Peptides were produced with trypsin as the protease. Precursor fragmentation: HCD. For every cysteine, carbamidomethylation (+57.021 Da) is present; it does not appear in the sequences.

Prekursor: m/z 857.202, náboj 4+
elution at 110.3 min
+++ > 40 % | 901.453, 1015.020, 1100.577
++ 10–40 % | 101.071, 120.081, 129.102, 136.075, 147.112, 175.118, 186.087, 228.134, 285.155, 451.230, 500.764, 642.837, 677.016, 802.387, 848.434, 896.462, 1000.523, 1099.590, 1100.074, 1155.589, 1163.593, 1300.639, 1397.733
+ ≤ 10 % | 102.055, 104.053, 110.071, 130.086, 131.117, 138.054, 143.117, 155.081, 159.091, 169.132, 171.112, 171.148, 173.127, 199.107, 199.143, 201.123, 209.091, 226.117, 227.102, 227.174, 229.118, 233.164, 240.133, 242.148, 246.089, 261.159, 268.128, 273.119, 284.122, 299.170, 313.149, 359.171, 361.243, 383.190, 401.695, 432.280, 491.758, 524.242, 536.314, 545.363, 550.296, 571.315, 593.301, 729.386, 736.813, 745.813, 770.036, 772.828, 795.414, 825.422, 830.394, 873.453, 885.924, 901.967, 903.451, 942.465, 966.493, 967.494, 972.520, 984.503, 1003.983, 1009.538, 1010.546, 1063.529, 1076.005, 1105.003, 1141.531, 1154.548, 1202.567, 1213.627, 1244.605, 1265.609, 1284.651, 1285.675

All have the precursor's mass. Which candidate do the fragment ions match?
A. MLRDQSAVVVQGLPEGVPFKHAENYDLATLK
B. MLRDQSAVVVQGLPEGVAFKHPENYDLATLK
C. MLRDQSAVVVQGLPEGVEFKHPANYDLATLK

Choice B (MLRDQSAVVVQGLPEGVAFKHPENYDLATLK). How many b and y ions does each candidate match? 23 for A, 25 for B and 23 for C.

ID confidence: 99%
Matched peaks: Imm-Q (101.07), Imm-E (102.06), Imm-M (104.05), Imm-H (110.07), Imm-F (120.08), y1-H2O (129.10), y1-NH3 (130.09), Imm-Y (136.08), int AV-CO (143.12), y1 (147.11), int AV (171.11), int VV-CO (171.15), int QG (186.09), int PE-CO (199.11), int VV (199.14), b3 2+ (201.12), int PE-H2O (209.09), int PE (227.10), int VQ (228.13), int DL (229.12), int PEG (284.12), int VQG (285.16), int QGL (299.17), y3 (361.24), int PEGV (383.19), b7 2+ (401.70), y4 (432.28), b8 2+ (451.23), b9-H2O 2+ (491.76), b9 2+ (500.76), y5 (545.36), b10 2+ (550.30), b12 2+ (642.84), y18 3+ (677.02), b7 (802.39), y15 2+ (873.45), b8 (901.45), y16 2+ (901.97), y17 2+ (966.49), a9 (972.52), b9 (1000.52), y18 2+ (1015.02), b10 (1099.59), y20 2+ (1100.07), y20 2+ 13C (1100.58), y21-NH3 2+ (1155.59), y10 (1163.59), y22 2+ (1213.63), b12 (1284.65), y11 (1300.64), b13 (1397.73)